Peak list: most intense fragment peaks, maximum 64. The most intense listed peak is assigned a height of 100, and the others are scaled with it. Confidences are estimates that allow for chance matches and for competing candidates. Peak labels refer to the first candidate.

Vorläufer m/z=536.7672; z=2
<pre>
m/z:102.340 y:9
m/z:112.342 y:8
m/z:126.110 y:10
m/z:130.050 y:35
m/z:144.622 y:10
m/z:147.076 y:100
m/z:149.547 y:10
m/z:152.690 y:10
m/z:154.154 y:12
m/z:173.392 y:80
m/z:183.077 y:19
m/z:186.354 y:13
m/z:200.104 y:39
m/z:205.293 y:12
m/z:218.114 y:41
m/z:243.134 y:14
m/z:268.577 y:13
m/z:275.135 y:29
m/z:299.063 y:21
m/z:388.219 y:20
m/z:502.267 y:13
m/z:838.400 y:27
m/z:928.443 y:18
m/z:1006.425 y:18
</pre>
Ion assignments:
y1 +Q 147.076
y2 +A 218.114
y3 +G 275.135
y4 +L 388.219
y5 +N 502.267
b2 +AQ 200.104
y1-NH3 130.050
b2-NH3 183.077
b8-NH3 838.400
internal LE 243.134
Best candidate: AQLEENLGAQ (confidence 99%)
Mods: none
Formula: C44H73N13O18
Precursor mass error: +0.2 ppm
Matched intensity: 58%
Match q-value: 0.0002
Organism: Ferrimicrobium acidiphilum
Measured neutral mass: 1071.520 Da
Peptide ends: one end was not made by the enzyme
Stretches of unproven order: A1-Q2, L3-E5

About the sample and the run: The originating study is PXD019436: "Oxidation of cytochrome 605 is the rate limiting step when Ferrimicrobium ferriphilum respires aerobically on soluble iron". Sample from Ferrimicrobium acidiphilum DSM 19497. Sample conditions: run type: fraction series; strain: DSM 19497; material: cells; fraction: basic reverse phase fraction 02. Digest: trypsin. Tandem mass spectra were obtained on Orbitrap Fusion by means of HCD fragmentation.